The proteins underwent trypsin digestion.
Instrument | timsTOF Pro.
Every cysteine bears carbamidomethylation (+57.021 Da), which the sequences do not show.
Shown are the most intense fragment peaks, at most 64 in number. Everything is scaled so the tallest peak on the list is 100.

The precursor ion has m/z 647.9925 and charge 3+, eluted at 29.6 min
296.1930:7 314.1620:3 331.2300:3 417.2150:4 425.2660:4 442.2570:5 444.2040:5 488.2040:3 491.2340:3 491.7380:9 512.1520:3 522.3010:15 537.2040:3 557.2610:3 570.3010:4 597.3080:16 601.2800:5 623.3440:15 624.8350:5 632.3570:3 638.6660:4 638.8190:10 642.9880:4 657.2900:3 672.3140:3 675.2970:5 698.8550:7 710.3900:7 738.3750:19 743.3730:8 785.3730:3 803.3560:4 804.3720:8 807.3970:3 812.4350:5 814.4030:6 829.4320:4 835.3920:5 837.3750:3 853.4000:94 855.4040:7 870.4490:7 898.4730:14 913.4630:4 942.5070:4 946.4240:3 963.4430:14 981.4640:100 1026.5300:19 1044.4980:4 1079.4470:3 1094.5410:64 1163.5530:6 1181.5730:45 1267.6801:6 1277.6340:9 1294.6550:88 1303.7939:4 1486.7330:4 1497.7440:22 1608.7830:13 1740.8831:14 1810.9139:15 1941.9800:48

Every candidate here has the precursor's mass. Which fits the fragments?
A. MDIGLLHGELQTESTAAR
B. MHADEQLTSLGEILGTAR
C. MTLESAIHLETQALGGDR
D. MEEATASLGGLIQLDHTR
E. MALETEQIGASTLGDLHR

Candidate E: MALETEQIGASTLGDLHR. Ion matches (b and y): 1 for A, 1 for B, 1 for C, 1 for D and 14 for E.

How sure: 99%
Ion assignments: 1497.74: y14 | 1026.53: y10 | 597.31: y5 | 1810.91: y17 | 898.47: y8 | 1608.78: y15-H2O | 698.86: y13 2+ | 870.45: y16 2+ | 710.39: y6 | 1267.68: y12 | 675.30: b6 | 803.36: b7 | 425.27: y3 | 1044.50: b10 | 570.30: y11 2+ | 657.29: b6-H2O
Likely also present: ISIQDDTSFIR (2+, m/z 647.83): 522.30: y4 | 623.34: y5 | 672.31: b6 | 738.38: y6 | 853.40: y7 | 981.46: y8 | 1094.54: y9 | 1181.57: y10